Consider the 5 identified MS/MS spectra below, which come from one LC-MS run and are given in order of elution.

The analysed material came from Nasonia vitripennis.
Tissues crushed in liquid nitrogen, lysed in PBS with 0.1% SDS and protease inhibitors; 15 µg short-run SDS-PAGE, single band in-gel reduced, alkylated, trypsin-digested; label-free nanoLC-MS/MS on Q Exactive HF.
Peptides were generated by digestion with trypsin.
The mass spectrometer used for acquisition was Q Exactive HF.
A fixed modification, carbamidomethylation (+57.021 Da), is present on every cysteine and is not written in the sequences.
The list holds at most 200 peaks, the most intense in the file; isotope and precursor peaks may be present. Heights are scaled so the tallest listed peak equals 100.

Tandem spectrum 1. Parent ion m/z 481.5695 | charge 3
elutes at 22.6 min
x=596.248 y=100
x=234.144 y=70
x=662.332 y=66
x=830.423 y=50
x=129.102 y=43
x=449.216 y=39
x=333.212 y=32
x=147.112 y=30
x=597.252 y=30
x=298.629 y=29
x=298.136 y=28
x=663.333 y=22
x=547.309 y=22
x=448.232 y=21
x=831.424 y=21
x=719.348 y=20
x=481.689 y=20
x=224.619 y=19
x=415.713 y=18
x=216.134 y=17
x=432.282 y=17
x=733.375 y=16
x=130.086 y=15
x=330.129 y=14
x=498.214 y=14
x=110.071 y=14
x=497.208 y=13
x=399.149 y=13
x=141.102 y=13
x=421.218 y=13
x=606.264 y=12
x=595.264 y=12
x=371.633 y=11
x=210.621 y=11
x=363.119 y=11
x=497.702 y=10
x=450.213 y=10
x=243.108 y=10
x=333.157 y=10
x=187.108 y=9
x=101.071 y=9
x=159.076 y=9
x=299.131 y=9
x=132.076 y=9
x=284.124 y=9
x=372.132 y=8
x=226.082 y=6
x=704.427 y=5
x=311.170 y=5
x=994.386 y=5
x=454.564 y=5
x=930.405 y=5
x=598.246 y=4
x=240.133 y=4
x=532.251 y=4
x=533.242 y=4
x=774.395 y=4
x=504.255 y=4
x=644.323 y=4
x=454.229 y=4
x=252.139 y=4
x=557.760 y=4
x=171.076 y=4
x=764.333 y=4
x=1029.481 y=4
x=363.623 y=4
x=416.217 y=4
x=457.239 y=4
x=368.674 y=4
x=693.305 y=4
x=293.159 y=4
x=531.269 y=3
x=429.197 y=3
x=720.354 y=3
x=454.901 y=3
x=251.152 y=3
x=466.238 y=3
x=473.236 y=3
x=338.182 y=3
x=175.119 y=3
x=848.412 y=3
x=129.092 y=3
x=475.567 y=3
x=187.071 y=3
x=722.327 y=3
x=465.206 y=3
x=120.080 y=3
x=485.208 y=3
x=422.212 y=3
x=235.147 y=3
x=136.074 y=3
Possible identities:
- QSLHM(ox)PADDVVSK, probability 0.99
Monoisotopic mass: 1441.6871 Da; Residues whose order the peaks leave open: Q1-L3
Fragment matches: 147.112 is y1, 234.144 is y2, 333.212 is y3, 432.282 is y4, 547.309 is y5, 662.332 is y6, 733.375 is y7, 830.423 is y8, 415.713 is y8^2, 557.760 is y10^2, 466.238 is b4, 129.102 is y1-18, 130.086 is y1-17, 216.134 is y2-18, 644.323 is y6-18, 311.170 is b3-18, 448.232 is b4-18, 449.216 is b4-17, 224.619 is b4-18^2, 595.264 is b5-18, 596.248 is b5-17, 298.136 is b5-18^2, 298.629 is b5-17^2, 693.305 is b6-17, 764.333 is b7-17, 994.386 is b9-17, 497.208 is b9-18^2, 497.702 is b9-17^2, 101.071 is a1, 475.567 is precursor-18^3, 159.076 is AD-28 internal, 187.071 is AD internal, 187.108 is VS internal, 251.152 is LH internal, 284.124 is PAD internal, 330.129 is DDV internal, 338.182 is SLH internal, 399.149 is PADD internal, 429.197 is DDVV internal, 498.214 is PADDV internal, 110.071 is immonium H, 235.147 is y2 isotope, 299.131 is b5-17^2 isotope, 416.217 is y8^2 isotope, 597.252 is b5-17 isotope, 663.333 is y6 isotope, 831.424 is y8 isotope

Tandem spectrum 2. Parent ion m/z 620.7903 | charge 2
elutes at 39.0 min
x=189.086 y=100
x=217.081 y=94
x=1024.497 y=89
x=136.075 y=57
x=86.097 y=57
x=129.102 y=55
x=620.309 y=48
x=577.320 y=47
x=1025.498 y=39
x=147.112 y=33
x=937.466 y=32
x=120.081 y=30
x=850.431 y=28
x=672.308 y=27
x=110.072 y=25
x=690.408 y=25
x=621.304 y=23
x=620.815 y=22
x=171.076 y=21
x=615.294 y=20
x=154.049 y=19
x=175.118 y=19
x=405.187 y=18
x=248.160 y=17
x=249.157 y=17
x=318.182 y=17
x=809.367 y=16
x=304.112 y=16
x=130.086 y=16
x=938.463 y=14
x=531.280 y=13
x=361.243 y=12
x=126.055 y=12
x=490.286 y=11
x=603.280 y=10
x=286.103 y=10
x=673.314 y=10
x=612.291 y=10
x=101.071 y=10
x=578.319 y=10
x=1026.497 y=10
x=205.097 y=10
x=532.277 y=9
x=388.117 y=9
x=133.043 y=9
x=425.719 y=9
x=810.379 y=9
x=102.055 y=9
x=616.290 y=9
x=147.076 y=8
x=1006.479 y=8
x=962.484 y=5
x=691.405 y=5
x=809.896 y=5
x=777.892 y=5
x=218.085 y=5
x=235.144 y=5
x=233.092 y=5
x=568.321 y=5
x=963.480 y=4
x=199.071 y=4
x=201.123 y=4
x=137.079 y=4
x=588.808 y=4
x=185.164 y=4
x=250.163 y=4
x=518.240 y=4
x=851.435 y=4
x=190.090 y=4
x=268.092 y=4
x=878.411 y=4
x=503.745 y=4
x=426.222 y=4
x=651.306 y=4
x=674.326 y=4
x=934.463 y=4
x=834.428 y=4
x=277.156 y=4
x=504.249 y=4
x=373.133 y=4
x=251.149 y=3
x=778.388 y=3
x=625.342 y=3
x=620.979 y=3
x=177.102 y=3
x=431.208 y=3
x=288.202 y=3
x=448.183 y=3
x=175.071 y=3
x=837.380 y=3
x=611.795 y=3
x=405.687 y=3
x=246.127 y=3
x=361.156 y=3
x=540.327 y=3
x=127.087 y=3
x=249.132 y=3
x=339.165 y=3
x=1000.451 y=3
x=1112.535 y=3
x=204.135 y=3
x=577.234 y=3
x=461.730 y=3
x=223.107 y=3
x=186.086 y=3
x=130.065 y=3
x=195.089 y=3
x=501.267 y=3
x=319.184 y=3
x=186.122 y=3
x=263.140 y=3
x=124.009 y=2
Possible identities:
- SESSCLSELTK, probability 0.99
Monoisotopic mass: 1239.5653 Da; Source protein: C-type lectin domain-containing protein (100680543, A0A7M7GEL1); Species: Nasonia vitripennis; Residues whose order the peaks leave open: S1-E2
Fragment matches: 147.112 is y1, 248.160 is y2, 361.243 is y3, 490.286 is y4, 577.320 is y5, 690.408 is y6, 850.431 is y7, 425.719 is y7^2, 937.466 is y8, 1024.497 is y9, 217.081 is b2, 304.112 is b3, 129.102 is y1-18, 130.086 is y1-17, 1006.479 is y9-18, 503.745 is y9-18^2, 199.071 is b2-18, 286.103 is b3-18, 373.133 is b4-18, 189.086 is a2, 147.076 is SS-28 internal, 175.071 is SS internal, 201.123 is LS internal, 361.156 is SCL internal, 448.183 is SSCL internal, 86.097 is immonium L/I, 102.055 is immonium E, 133.043 is immonium C(cam), 190.090 is a2 isotope, 218.085 is b2 isotope, 426.222 is y7^2 isotope, 504.249 is y9-18^2 isotope, 578.319 is y5 isotope, 691.405 is y6 isotope, 851.435 is y7 isotope, 938.463 is y8 isotope, 1025.498 is y9 isotope, 1026.497 is y9 2nd isotope
Looks chimeric with: GFLLHGPPGCGK (2+, m/z 620.32): 204.135 is y2, 205.097 is b2, 318.182 is b3, 518.240 is y5, 568.321 is b5, 615.294 is y6, 625.342 is b6, 672.308 is y7, 809.367 is y8

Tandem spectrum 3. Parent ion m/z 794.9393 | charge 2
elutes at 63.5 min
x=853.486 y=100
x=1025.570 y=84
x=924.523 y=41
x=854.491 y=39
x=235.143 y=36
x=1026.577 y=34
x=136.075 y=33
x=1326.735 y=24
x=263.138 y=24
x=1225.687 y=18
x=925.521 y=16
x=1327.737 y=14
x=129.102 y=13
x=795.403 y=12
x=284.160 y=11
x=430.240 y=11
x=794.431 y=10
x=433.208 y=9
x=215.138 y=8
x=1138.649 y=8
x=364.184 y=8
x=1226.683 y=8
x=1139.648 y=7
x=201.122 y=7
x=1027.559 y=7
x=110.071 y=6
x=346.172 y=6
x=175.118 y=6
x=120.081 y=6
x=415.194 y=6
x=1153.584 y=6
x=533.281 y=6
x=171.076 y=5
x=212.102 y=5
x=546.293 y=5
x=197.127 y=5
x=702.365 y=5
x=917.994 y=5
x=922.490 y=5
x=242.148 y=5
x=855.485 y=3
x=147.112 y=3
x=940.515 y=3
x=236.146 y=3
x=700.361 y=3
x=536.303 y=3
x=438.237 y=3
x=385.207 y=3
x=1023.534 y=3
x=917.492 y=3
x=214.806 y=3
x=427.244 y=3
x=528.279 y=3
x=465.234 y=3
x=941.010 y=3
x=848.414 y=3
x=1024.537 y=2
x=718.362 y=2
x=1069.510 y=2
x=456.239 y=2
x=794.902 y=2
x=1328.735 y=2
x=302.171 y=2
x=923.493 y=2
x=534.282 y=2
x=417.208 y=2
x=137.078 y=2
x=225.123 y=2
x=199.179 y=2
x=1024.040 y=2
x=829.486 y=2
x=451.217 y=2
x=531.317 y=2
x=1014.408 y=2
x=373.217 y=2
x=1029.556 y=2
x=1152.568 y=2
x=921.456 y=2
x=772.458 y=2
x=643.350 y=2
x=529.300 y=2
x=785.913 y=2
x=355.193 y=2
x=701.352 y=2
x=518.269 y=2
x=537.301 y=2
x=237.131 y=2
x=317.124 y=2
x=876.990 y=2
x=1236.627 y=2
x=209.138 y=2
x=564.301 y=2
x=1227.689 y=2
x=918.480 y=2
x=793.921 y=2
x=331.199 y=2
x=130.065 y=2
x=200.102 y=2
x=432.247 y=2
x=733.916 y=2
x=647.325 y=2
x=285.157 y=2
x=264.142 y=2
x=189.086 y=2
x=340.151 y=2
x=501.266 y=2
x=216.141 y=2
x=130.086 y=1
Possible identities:
- YVTSLTAPINVGPTR, probability 0.99
Monoisotopic mass: 1587.8621 Da; Source protein: N-acetylneuraminate lyase (100124084, A0A7M7QZU3); Species: Nasonia vitripennis; Residues whose order the peaks leave open: Y1-V2, P8-I9, N10-V11, P13-T14
Fragment matches: 175.118 is y1, 373.217 is y3, 430.240 is y4, 643.350 is y6, 853.486 is y8, 427.244 is y8^2, 924.523 is y9, 1025.570 is y10, 1138.649 is y11, 1225.687 is y12, 1326.735 is y13, 263.138 is b2, 364.184 is b3, 451.217 is b4, 564.301 is b5, 346.172 is b3-18, 433.208 is b4-18, 546.293 is b5-18, 235.143 is a2, 536.303 is a5, 171.076 is TS-18 internal, 189.086 is TS internal, 197.127 is LT-18 internal, 201.122 is VT internal, 215.138 is LT internal, 284.160 is TSL-18 internal, 302.171 is TSL internal, 136.075 is immonium Y, 137.078 is immonium Y isotope, 216.141 is LT internal isotope, 236.146 is a2 isotope, 264.142 is b2 isotope, 854.491 is y8 isotope, 925.521 is y9 isotope, 1026.577 is y10 isotope, 1139.648 is y11 isotope, 1226.683 is y12 isotope, 1227.689 is y12 2nd isotope, 1327.737 is y13 isotope, 1328.735 is y13 2nd isotope

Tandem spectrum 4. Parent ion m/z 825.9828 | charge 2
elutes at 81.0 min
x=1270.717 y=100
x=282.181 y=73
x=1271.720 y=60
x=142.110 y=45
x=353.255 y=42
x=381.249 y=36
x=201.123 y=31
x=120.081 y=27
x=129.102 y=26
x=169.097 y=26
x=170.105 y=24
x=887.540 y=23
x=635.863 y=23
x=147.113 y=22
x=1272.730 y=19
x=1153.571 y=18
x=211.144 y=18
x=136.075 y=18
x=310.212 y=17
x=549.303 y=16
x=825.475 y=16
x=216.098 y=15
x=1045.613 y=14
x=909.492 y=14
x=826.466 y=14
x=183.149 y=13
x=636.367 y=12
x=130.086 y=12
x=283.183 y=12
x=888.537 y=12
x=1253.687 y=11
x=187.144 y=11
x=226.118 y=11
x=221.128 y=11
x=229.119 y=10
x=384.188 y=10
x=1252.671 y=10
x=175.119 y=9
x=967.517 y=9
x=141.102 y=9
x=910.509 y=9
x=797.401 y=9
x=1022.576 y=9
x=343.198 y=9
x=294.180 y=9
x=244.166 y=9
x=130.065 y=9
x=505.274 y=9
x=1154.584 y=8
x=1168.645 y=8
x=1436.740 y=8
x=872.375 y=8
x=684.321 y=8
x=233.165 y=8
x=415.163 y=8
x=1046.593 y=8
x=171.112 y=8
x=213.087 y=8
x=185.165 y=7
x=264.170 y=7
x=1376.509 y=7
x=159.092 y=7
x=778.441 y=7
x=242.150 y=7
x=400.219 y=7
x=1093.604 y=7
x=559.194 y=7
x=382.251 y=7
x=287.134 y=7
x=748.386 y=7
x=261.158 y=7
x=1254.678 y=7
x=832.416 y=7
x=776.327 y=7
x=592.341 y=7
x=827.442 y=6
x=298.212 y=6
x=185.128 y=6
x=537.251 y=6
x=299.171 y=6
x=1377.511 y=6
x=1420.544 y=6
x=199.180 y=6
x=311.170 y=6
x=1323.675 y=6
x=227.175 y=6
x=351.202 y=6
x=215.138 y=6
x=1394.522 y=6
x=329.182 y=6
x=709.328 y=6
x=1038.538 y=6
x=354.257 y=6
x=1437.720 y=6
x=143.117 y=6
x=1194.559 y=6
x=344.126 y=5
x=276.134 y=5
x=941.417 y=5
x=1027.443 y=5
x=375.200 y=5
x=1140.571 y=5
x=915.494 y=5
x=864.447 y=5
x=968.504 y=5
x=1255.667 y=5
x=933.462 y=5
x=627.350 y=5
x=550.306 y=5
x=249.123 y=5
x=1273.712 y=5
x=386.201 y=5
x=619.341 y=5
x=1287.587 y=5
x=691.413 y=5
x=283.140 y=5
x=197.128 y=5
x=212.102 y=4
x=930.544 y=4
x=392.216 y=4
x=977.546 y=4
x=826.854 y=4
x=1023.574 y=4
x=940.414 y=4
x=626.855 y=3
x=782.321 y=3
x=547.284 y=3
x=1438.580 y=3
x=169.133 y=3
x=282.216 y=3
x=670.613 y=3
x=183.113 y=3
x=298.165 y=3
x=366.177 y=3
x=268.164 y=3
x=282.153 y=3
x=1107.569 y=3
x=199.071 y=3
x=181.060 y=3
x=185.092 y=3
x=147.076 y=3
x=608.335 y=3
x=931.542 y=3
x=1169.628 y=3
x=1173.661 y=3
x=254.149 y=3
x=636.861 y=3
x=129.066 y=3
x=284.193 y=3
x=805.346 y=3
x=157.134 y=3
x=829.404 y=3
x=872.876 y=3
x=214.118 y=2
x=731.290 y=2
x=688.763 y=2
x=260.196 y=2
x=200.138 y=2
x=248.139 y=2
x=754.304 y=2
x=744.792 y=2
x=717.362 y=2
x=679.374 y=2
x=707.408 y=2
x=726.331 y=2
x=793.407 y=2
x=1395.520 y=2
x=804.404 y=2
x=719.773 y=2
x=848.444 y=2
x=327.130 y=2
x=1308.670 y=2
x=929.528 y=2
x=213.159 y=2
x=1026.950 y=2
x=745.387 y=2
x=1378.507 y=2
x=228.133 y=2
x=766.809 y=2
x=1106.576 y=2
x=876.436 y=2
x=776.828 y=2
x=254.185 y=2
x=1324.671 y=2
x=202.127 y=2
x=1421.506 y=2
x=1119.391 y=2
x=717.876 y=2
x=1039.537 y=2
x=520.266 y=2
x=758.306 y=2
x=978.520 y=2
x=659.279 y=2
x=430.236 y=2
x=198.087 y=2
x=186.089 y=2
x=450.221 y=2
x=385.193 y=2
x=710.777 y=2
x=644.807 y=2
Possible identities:
- APLVPQGTPVVNALFK, probability 0.99
Monoisotopic mass: 1649.9505 Da; Source protein: inositol-3-phosphate synthase (100120488, A0A7M7G4S9); Species: Nasonia vitripennis; Residues whose order the peaks leave open: A1-P2, P5-Q6, G7-T8, P9-V10, A13-L14
Fragment matches: 147.113 is y1, 294.180 is y2, 592.341 is y5, 691.413 is y6, 887.540 is y8, 1045.613 is y10, 1270.717 is y12, 635.863 is y12^2, 169.097 is b2, 282.181 is b3, 381.249 is b4, 1173.661 is b12, 129.102 is y1-18, 130.086 is y1-17, 1253.687 is y12-17, 626.855 is y12-18^2, 627.350 is y12-17^2, 264.170 is b3-18, 141.102 is a2, 254.185 is a3, 353.255 is a4, 283.140 is PQG internal, 287.134 is QGT internal, 299.171 is NAL internal, 310.212 is PLV internal, 384.188 is PQGT internal, 120.081 is immonium F, 283.183 is b3 isotope, 354.257 is a4 isotope, 382.251 is b4 isotope, 385.193 is PQGT internal isotope, 636.367 is y12^2 isotope, 888.537 is y8 isotope, 1271.720 is y12 isotope, 1272.730 is y12 2nd isotope

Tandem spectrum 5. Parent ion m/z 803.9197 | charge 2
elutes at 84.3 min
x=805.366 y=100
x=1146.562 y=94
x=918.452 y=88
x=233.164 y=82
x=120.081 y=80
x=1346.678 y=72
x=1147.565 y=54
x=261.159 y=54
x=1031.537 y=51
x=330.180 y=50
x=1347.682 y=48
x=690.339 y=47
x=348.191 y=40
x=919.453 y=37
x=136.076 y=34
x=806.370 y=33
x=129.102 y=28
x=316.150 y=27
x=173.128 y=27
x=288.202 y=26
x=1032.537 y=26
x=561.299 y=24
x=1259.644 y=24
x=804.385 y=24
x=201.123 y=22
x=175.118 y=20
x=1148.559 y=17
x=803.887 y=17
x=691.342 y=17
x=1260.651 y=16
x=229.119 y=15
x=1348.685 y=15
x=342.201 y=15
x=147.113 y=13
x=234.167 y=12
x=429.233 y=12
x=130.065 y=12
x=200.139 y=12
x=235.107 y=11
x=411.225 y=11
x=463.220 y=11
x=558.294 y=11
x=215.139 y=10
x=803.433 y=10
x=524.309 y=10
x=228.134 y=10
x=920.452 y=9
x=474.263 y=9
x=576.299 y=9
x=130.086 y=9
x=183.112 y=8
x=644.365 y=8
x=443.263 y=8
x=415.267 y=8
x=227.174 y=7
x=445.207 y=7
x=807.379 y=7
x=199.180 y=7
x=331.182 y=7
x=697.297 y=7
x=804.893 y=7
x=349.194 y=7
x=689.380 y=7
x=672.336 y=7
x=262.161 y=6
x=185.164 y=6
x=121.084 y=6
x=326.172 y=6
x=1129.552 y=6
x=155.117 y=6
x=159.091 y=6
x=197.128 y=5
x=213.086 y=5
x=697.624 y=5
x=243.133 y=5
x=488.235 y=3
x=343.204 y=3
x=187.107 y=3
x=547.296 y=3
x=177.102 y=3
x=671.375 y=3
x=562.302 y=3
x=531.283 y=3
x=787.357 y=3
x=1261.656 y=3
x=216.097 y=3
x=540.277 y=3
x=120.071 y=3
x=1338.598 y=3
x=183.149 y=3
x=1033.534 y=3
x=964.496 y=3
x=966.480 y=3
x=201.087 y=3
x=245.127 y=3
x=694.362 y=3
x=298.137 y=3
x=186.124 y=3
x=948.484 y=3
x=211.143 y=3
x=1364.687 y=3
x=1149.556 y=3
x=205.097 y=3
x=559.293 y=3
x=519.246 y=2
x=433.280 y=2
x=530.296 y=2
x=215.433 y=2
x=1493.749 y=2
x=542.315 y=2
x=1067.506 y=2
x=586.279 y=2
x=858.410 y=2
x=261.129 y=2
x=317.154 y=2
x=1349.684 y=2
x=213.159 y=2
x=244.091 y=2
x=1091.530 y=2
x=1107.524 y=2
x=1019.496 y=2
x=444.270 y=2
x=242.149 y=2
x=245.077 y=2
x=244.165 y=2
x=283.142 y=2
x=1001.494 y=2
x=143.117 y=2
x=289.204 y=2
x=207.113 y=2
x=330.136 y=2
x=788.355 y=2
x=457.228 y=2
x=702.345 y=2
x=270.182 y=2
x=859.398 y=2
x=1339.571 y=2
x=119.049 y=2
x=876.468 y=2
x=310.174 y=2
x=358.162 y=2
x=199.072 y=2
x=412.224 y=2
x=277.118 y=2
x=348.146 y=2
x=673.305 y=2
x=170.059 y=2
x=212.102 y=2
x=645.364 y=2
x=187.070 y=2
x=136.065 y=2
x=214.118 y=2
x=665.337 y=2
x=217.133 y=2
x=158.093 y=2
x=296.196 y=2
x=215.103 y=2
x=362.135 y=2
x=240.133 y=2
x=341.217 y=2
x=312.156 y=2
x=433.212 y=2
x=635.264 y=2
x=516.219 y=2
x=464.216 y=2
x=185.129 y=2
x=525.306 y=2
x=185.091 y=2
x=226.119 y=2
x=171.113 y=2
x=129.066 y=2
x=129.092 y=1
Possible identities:
- LFSIDLLDESGEIR, probability 0.99
Monoisotopic mass: 1605.8250 Da; Source protein: Replication protein A subunit (A0A7M7PZZ0); Species: Nasonia vitripennis; Residues whose order the peaks leave open: L7-D8, G11-E12
Fragment matches: 175.118 is y1, 288.202 is y2, 474.263 is y4, 561.299 is y5, 690.339 is y6, 918.452 is y8, 1031.537 is y9, 1146.562 is y10, 1259.644 is y11, 1346.678 is y12, 1493.749 is y13, 261.159 is b2, 348.191 is b3, 576.299 is b5, 689.380 is b6, 158.093 is y1-17, 672.336 is y6-18, 787.357 is y7-18, 330.180 is b3-18, 443.263 is b4-18, 558.294 is b5-18, 671.375 is b6-18, 233.164 is a2, 173.128 is SI-28 internal, 183.112 is SI-18 internal, 187.070 is GE internal, 199.180 is LL-28 internal, 201.123 is SI internal, 207.113 is FS-28 internal, 215.139 is EI-28 internal, 227.174 is LL internal, 229.119 is ID internal, 235.107 is FS internal, 243.133 is EI internal, 245.077 is DE internal, 298.137 is SID-18 internal, 316.150 is SID internal, 342.201 is IDL internal, 358.162 is LDE internal, 429.233 is SIDL internal, 457.228 is DLLD internal, 463.220 is FSID internal, 120.081 is immonium F, 121.084 is immonium F isotope, 234.167 is a2 isotope, 262.161 is b2 isotope, 289.204 is y2 isotope, 317.154 is SID internal isotope, 331.182 is b3-18 isotope, 343.204 is IDL internal isotope, 349.194 is b3 isotope, 444.270 is b4-18 isotope, 559.293 is b5-18 isotope, 562.302 is y5 isotope, 691.342 is y6 isotope, 788.355 is y7-18 isotope, 919.453 is y8 isotope, 920.452 is y8 2nd isotope, 1032.537 is y9 isotope, 1033.534 is y9 2nd isotope, 1147.565 is y10 isotope, 1148.559 is y10 2nd isotope, 1149.556 is y10 3rd isotope, 1260.651 is y11 isotope, 1261.656 is y11 2nd isotope, 1347.682 is y12 isotope, 1348.685 is y12 2nd isotope, 1349.684 is y12 3rd isotope